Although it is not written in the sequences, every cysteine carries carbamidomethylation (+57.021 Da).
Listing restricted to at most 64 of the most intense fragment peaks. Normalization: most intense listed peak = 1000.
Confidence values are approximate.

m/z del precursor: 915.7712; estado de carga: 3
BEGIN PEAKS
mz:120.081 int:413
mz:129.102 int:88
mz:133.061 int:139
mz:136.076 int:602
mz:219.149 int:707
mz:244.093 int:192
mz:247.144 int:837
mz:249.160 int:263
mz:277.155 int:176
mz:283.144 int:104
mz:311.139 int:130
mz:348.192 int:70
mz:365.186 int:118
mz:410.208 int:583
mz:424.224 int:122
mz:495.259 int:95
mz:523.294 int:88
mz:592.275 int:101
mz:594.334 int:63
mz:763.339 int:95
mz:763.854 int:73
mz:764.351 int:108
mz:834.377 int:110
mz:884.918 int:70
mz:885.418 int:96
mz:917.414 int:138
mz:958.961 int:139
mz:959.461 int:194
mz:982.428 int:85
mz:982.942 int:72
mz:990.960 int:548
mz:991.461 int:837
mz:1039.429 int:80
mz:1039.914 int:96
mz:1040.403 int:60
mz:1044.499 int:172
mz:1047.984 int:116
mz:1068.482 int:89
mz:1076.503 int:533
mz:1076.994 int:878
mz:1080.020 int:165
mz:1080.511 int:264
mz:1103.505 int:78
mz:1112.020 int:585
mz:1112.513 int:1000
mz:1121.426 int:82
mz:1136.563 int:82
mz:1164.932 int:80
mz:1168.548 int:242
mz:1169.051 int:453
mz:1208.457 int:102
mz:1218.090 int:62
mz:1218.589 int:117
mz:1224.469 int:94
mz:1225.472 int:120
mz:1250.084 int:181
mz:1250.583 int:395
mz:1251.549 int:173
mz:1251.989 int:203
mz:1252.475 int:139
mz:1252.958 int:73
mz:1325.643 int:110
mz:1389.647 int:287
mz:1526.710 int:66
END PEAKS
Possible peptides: {"VFYLAGNPDIEHPETM(ox)QQQQQQK": 0.90}
Modified residues: oxidation on M16; Formula: C119H181N33O40S; Monoisotopic mass: 2744.2864 Da; Share of listed intensity explained: 75%; Bond coverage: 9 of 22; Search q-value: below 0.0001; Observed mass: 2744.292 Da
Labelled peaks:
BEGIN PEAKS
mz:120.081 int:413 = Imm-F
mz:129.102 int:88 = y1-H2O
mz:133.061 int:139 = ?
mz:136.076 int:602 = Imm-Y
mz:219.149 int:707 = a2
mz:244.093 int:192 = ?
mz:247.144 int:837 = b2
mz:249.160 int:263 = internal YL-CO
mz:277.155 int:176 = internal YL
mz:283.144 int:104 = internal FY-CO
mz:311.139 int:130 = internal FY
mz:348.192 int:70 = internal YLA
mz:365.186 int:118 = ?
mz:410.208 int:583 = b3
mz:424.224 int:122 = internal FYL
mz:495.259 int:95 = internal FYLA
mz:523.294 int:88 = b4
mz:592.275 int:101 = internal PDIEH
mz:594.334 int:63 = b5
mz:763.339 int:95 = ?
mz:763.854 int:73 = y12(2+)
mz:764.351 int:108 = y12(2+) iso1
mz:834.377 int:110 = ?
mz:884.918 int:70 = y14(2+)
mz:885.418 int:96 = y14(2+) iso1
mz:917.414 int:138 = ?
mz:958.961 int:139 = y16-CH4SO(2+)
mz:959.461 int:194 = b9-H2O
mz:982.428 int:85 = ?
mz:982.942 int:72 = ?
mz:990.960 int:548 = y16(2+)
mz:991.461 int:837 = y16(2+) iso1
mz:1039.429 int:80 = ?
mz:1039.914 int:96 = ?
mz:1040.403 int:60 = ?
mz:1044.499 int:172 = y18-CH4SO(2+)
mz:1047.984 int:116 = y17(2+)
mz:1068.482 int:89 = ?
mz:1076.503 int:533 = y18(2+)
mz:1076.994 int:878 = ?
mz:1080.020 int:165 = ?
mz:1080.511 int:264 = ?
mz:1103.505 int:78 = y19-NH3(2+)
mz:1112.020 int:585 = y19(2+)
mz:1112.513 int:1000 = y19(2+) iso1
mz:1121.426 int:82 = ?
mz:1136.563 int:82 = ?
mz:1164.932 int:80 = ?
mz:1168.548 int:242 = y20(2+)
mz:1169.051 int:453 = y20(2+) iso1
mz:1208.457 int:102 = ?
mz:1218.090 int:62 = y21-CH4SO(2+)
mz:1218.589 int:117 = y21-CH4SO(2+) iso1
mz:1224.469 int:94 = ?
mz:1225.472 int:120 = ?
mz:1250.084 int:181 = y21(2+)
mz:1250.583 int:395 = y21(2+) iso1
mz:1251.549 int:173 = ?
mz:1251.989 int:203 = ?
mz:1252.475 int:139 = ?
mz:1252.958 int:73 = ?
mz:1325.643 int:110 = y11-CH4SO
mz:1389.647 int:287 = y11
mz:1526.710 int:66 = y12
END PEAKS

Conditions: Cleavage enzyme: trypsin. The instrument in this experiment was Orbitrap Exploris 480; ions were fragmented by HCD.